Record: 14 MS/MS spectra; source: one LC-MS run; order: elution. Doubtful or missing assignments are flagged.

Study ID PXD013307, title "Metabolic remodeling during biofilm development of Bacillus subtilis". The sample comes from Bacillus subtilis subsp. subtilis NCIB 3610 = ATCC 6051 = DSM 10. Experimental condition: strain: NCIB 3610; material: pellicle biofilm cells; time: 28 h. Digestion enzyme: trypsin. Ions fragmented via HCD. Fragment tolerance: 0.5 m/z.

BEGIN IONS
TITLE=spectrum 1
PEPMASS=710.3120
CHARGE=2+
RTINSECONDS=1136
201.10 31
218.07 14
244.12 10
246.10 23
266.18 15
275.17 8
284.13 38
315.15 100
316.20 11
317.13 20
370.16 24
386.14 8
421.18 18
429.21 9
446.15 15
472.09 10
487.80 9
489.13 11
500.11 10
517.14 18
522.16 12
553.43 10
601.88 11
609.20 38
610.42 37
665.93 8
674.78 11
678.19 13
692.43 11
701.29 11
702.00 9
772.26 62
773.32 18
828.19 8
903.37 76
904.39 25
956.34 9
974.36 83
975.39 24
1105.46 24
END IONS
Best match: AENMAMYSTHHK
Estimated confidence: 99%
Formula: C59H90N18O19S2
Monoisotopic mass: 1418.6071 Da
Share of listed intensity explained: 75%
Residues the ladder does not order: H11-K12
Peaks accounted for:
* 201.10 = b2
* 266.18 = y2-H2O
* 284.13 = y2
* 315.15 = b3
* 421.18 = y3
* 429.21 = b4-NH3
* 446.15 = b4
* 487.80 = y8 2+
* 489.13 = a5
* 500.11 = b5-NH3
* 517.14 = b5
* 522.16 = y4
* 553.43 = y9 2+
* 609.20 = y5
* 665.93 = y11-H2O 2+
* 674.78 = y11 2+
* 701.29 = parent-H2O 2+
* 772.26 = y6
* 773.32 = y6 iso1
* 903.37 = y7
* 904.39 = y7 iso1
* 974.36 = y8
* 975.39 = y8 iso1
* 1105.46 = y9

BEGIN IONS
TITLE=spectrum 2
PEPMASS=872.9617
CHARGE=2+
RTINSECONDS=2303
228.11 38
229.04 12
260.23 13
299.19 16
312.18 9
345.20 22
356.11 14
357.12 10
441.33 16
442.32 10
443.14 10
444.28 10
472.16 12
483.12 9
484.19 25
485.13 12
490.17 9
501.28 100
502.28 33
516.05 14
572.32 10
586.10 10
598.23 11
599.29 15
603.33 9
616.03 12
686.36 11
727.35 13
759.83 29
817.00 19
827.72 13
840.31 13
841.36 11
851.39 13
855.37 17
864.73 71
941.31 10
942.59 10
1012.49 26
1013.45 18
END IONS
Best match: LNAGC[Carbamidomethyl]SLATLQDGLRR
Estimated confidence: 99%
Formula: C71H125N25O24S
Monoisotopic mass: 1743.9050 Da
Share of listed intensity explained: 58%
Residues the ladder does not order: L1-N2, L7-D12, L14-R16
Peaks accounted for:
* 228.11 = b2
* 299.19 = b3
* 356.11 = b4
* 444.28 = y3
* 484.19 = y4-NH3
* 501.28 = y4
* 502.28 = y4 iso1
* 516.05 = b5
* 586.10 = b6-NH3
* 598.23 = y5-H2O
* 599.29 = y5-NH3
* 603.33 = b6
* 727.35 = y6-NH3
* 864.73 = parent-NH3 2+
* 1012.49 = y9-NH3
* 1013.45 = y9-NH3 iso1

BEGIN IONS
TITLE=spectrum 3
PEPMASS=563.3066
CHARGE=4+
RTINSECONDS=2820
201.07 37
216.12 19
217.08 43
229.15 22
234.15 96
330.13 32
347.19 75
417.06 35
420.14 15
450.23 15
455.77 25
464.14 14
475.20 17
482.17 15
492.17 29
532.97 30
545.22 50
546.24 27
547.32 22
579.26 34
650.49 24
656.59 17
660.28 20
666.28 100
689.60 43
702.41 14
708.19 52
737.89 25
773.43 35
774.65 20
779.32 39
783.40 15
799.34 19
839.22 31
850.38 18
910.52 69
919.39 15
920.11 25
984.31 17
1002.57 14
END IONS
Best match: AIVEATTHFTDYKLIAELSK
Estimated confidence: 99%
Formula: C103H164N24O32
Monoisotopic mass: 2249.1943 Da
Share of listed intensity explained: 39%
Residues the ladder does not order: A1-I2, A5-T7, H8-D11, Y12-K13, I15-E17
Peaks accounted for:
* 216.12 = y2-H2O
* 234.15 = y2
* 347.19 = y3
* 532.97 = y9 2+
* 656.59 = y17 3+
* 660.28 = y6
* 666.28 = b12-H2O 2+
* 689.60 = y18 3+
* 702.41 = b19 3+
* 773.43 = y7
* 783.40 = y13 2+
* 919.39 = y16 2+
* 984.31 = y17 2+

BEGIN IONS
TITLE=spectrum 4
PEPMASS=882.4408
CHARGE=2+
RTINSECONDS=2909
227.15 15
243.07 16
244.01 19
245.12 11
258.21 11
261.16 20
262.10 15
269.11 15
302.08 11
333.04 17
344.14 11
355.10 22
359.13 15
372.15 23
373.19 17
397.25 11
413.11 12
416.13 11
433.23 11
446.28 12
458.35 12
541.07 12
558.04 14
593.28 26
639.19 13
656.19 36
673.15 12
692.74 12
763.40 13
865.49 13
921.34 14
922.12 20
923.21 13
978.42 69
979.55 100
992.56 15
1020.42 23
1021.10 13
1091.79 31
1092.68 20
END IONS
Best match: WGQADDIGGTAVFLASR
Estimated confidence: 99%
Formula: C78H118N22O25
Monoisotopic mass: 1762.8638 Da
Share of listed intensity explained: 47%
Residues the ladder does not order: W1-G2, A4-D5, G9-T10, A11-V12, S16-R17
Peaks accounted for:
* 244.01 = b2
* 262.10 = y2
* 333.04 = y3
* 344.14 = a3
* 355.10 = b3-NH3
* 372.15 = b3
* 446.28 = y4
* 541.07 = b5-NH3
* 558.04 = b5
* 593.28 = y5
* 656.19 = b6-NH3
* 673.15 = b6
* 763.40 = y7
* 921.34 = y9
* 978.42 = y10
* 1091.79 = y11
* 1092.68 = y11 iso1

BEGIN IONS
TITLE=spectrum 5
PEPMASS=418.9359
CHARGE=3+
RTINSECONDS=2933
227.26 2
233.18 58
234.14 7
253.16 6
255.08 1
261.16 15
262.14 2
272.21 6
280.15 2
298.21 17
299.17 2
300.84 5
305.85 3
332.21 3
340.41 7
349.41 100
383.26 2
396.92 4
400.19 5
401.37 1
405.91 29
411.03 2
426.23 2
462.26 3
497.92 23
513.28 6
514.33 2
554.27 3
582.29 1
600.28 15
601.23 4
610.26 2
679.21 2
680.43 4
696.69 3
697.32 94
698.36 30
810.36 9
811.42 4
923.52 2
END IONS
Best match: FLALLPSLKPR
Estimated confidence: 99%
Formula: C61H103N15O13
Monoisotopic mass: 1253.7860 Da
Share of listed intensity explained: 87%
Residues the ladder does not order: P10-R11
Peaks accounted for:
* 233.18 = a2 or y6 3+
* 261.16 = b2
* 272.21 = y2
* 300.84 = y5 2+
* 332.21 = b3
* 349.41 = y6 2+
* 383.26 = y3-NH3
* 400.19 = y3
* 401.37 = y3 iso1
* 405.91 = y7 2+
* 462.26 = y8 2+
* 497.92 = y9 2+
* 513.28 = y4
* 514.33 = y4 iso1
* 554.27 = y10 2+
* 600.28 = y5
* 601.23 = y5 iso1
* 680.43 = y6-NH3
* 697.32 = y6
* 698.36 = y6 iso1
* 810.36 = y7
* 811.42 = y7 iso1
* 923.52 = y8

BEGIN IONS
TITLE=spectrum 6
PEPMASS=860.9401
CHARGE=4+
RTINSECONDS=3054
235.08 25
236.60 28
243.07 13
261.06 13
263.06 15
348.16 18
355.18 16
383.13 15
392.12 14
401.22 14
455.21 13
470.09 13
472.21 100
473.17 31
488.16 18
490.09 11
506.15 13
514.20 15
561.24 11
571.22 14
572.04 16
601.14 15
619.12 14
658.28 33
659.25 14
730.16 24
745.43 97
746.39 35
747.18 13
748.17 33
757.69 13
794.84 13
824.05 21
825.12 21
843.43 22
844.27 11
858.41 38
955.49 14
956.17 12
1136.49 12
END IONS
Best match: MMELTGKHELYDNPLHPYTQALLSSVPVTR
Estimated confidence: 90%
Formula: C153H242N40O46S2
Monoisotopic mass: 3439.7268 Da
Share of listed intensity explained: 59%
Residues the ladder does not order: L4-H16, P17-A21, P27-R30
Peaks accounted for:
* 235.08 = a2
* 236.60 = y4 2+
* 263.06 = b2
* 392.12 = b3
* 455.21 = y4-NH3
* 472.21 = y4
* 473.17 = y4 iso1
* 571.22 = y5
* 658.28 = y6
* 659.25 = y6 iso1
* 745.43 = y7
* 746.39 = y7 iso1
* 757.69 = y20 3+ or b19 3+
* 824.05 = b21 3+
* 858.41 = y8
* 955.49 = b16 2+
* 1136.49 = y20 2+ or b19 2+

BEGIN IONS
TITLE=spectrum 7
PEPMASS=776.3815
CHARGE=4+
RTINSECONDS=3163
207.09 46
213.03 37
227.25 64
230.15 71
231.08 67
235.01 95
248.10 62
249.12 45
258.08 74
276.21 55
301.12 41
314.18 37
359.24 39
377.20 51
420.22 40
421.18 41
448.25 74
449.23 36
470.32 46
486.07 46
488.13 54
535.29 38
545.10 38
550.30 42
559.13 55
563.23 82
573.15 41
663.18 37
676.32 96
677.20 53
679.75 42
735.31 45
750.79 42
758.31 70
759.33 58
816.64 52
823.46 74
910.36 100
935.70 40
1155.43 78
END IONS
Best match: QFTQALSTAAQHPHMPIADFSFLDATEK
Estimated confidence: 90%
Formula: C139H208N36O43S
Monoisotopic mass: 3101.4917 Da
Share of listed intensity explained: 29%
Residues the ladder does not order: Q1-F20, A25-K28
Peaks accounted for:
* 248.10 = a2
* 276.21 = y2 or b2
* 377.20 = y3 or b3
* 448.25 = y4
* 563.23 = y5
* 676.32 = y6
* 677.20 = y6 iso1
* 823.46 = y7
* 910.36 = y8

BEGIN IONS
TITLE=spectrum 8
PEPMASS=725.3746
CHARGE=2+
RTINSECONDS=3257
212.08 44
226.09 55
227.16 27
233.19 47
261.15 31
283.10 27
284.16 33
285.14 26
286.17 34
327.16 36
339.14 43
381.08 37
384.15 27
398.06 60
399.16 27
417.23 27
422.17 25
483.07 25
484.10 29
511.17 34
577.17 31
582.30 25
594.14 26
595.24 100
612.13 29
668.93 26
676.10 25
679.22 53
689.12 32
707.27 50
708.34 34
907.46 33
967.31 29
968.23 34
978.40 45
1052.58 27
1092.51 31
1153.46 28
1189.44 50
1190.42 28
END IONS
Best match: IFPNADIFDIER
Estimated confidence: 99%
Formula: C67H100N16O20
Monoisotopic mass: 1448.7300 Da
Share of listed intensity explained: 33%
Residues the ladder does not order: D6-I7, F8-D9, I10-R12
Peaks accounted for:
* 233.19 = a2
* 261.15 = b2
* 417.23 = y3
* 595.24 = y10 2+
* 668.93 = y11 2+
* 679.22 = y5
* 907.46 = y7
* 978.40 = y8
* 1092.51 = y9
* 1189.44 = y10
* 1190.42 = y10 iso1

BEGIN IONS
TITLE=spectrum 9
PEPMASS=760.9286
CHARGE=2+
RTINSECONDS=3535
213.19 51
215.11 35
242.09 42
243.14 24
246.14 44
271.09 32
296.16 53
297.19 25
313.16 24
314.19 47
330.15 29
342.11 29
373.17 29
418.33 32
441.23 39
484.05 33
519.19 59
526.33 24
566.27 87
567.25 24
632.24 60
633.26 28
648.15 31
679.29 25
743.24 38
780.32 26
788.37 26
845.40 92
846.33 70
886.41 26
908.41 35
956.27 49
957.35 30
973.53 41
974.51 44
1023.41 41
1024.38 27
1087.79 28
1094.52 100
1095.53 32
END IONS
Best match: VLTIADQTLPFFR
Estimated confidence: 99%
Formula: C72H113N17O19
Monoisotopic mass: 1519.8399 Da
Share of listed intensity explained: 34%
Residues the ladder does not order: V1-L2, P10-R13
Peaks accounted for:
* 213.19 = b2
* 296.16 = b3-H2O
* 314.19 = b3
* 566.27 = y4
* 567.25 = y4 iso1
* 679.29 = y5
* 780.32 = y6
* 908.41 = y7
* 1023.41 = y8
* 1024.38 = y8 iso1
* 1094.52 = y9
* 1095.53 = y9 iso1

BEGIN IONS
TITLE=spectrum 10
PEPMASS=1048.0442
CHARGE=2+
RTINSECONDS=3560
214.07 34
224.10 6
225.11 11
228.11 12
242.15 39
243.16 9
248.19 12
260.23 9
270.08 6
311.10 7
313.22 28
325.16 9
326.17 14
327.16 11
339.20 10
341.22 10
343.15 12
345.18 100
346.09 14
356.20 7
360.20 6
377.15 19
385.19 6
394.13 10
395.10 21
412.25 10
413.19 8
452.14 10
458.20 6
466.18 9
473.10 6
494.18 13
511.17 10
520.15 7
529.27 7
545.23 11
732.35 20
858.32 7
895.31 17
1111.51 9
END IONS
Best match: LQAMGVDGIVTDYPDFIIK
Estimated confidence: 90%
Formula: C96H151N21O29S
Monoisotopic mass: 2094.0707 Da
Share of listed intensity explained: 33%
Residues the ladder does not order: L1-Q2, M4-V10, T11-D12, P14-I17, I18-K19
Peaks accounted for:
* 214.07 = a2
* 224.10 = b2-H2O
* 225.11 = b2-NH3
* 242.15 = b2
* 260.23 = y2
* 313.22 = b3
* 356.20 = y3-NH3
* 473.10 = a5
* 732.35 = y6
* 895.31 = y7
* 1111.51 = y9

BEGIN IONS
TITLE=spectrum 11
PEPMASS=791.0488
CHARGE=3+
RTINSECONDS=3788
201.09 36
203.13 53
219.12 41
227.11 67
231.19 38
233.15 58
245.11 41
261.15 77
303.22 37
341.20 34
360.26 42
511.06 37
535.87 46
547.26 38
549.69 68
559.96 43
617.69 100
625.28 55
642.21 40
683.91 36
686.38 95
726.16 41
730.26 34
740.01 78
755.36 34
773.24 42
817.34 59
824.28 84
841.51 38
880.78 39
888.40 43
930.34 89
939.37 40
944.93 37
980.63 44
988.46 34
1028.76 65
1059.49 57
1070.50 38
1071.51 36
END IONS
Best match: ADEPALTNEIHELMLFHIYD
Estimated confidence: 60%
Peaks accounted for:
* 547.26 = y4
* 888.40 = y14 2+
* 944.93 = y15 2+
* 1028.76 = y17 2+

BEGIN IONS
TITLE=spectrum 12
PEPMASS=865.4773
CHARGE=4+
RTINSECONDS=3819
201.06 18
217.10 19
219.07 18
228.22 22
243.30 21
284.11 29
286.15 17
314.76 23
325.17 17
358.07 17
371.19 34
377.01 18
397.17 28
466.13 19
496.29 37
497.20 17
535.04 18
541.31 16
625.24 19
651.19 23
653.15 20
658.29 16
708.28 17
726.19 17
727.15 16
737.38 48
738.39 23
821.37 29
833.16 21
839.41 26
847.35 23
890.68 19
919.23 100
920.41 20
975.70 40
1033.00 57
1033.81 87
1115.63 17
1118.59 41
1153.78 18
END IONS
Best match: SPVLVETIQADAGIDIGDTFIGMHLKPVAVPVR
Estimated confidence: 98%
Formula: C156H256N40O46S
Monoisotopic mass: 3457.8643 Da
Share of listed intensity explained: 60%
Residues the ladder does not order: S1-V3, Q9-D11, G13-I14, T19-M23, H24-K26, P27-V28, A29-V30, P31-R33
Peaks accounted for:
* 284.11 = b3
* 371.19 = y3
* 397.17 = b4
* 496.29 = b5
* 497.20 = b5 iso1
* 541.31 = y5
* 625.24 = b6
* 708.28 = b7-H2O
* 726.19 = b7
* 737.38 = y7
* 738.39 = y7 iso1
* 821.37 = b8-H2O
* 833.16 = y15 2+
* 839.41 = b8
* 890.68 = y16 2+
* 919.23 = y17 2+
* 975.70 = y18 2+
* 1033.00 = y19 2+
* 1115.63 = y10
* 1118.59 = y21 2+
* 1153.78 = y22 2+

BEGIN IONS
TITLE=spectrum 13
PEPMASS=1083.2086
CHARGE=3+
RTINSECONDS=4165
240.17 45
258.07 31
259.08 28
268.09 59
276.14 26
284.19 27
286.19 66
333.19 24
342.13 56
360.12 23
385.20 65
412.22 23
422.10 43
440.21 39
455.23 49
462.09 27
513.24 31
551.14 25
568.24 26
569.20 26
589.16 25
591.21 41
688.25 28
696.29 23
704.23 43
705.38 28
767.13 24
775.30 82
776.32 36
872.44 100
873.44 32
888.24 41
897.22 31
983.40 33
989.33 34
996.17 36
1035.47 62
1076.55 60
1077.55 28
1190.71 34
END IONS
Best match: EGVATEEPEDIIQAVQDAMWYPVYKPIR
Estimated confidence: 90%
Formula: C147H223N35O46S
Monoisotopic mass: 3246.5907 Da
Share of listed intensity explained: 40%
Residues the ladder does not order: E1-V3, A4-I12, Q13-W20, V23-Y24, P26-R28
Peaks accounted for:
* 258.07 = a3
* 268.09 = b3-H2O
* 286.19 = b3
* 385.20 = y3
* 513.24 = y4
* 688.25 = a7
* 775.30 = y6
* 776.32 = y6 iso1
* 872.44 = y7
* 873.44 = y7 iso1
* 983.40 = y16 2+
* 1035.47 = y8

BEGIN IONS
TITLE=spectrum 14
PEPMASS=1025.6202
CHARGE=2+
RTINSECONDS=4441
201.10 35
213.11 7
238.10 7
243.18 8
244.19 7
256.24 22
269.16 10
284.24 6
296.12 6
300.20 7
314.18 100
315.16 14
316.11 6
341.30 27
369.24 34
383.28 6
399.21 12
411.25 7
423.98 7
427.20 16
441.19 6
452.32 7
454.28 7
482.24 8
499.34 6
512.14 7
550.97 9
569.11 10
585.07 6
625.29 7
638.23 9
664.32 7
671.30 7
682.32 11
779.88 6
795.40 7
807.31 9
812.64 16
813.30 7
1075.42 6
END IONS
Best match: TVLIPSAIPSIITGAILASGR
Estimated confidence: 90%
Formula: C93H164N24O27
Monoisotopic mass: 2049.2198 Da
Share of listed intensity explained: 42%
Residues the ladder does not order: T1-V2, P5-A7, P9-R21
Peaks accounted for:
* 201.10 = b2
* 296.12 = b3-H2O
* 314.18 = b3
* 399.21 = a4
* 427.20 = b4
* 664.32 = b7-H2O
* 682.32 = b7
* 795.40 = b8
* 812.64 = y17 2+